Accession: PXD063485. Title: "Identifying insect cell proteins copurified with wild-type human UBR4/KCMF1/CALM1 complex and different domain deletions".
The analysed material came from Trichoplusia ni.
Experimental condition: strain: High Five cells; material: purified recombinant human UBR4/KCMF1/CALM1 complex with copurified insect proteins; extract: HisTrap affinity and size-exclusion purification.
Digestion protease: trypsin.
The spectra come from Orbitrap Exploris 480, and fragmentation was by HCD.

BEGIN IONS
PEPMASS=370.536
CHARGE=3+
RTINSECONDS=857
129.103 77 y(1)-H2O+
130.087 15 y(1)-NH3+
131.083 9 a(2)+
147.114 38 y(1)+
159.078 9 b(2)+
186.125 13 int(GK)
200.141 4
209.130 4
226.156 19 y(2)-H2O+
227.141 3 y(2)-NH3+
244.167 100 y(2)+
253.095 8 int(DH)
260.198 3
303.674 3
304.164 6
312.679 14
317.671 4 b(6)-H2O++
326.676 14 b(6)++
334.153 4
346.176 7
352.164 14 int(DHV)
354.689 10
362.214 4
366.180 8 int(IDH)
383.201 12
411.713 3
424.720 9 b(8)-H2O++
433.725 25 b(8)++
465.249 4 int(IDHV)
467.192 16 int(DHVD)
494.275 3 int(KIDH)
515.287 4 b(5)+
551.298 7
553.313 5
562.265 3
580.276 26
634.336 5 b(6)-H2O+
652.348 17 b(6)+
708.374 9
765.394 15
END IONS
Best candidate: TGKIDHVDPK 99%
Molecular formula: C48H80N14O16; Calculated mass: 1108.5877 Da; Intensity explained: 75%; Protein match: Protein 4.1 homolog isoform X1 (LOC113494423, A0A7E5VJS5); Precursor neutral mass: 1108.586 Da; Residues the ladder does not order: T1-G2, K3-D5, V7-D8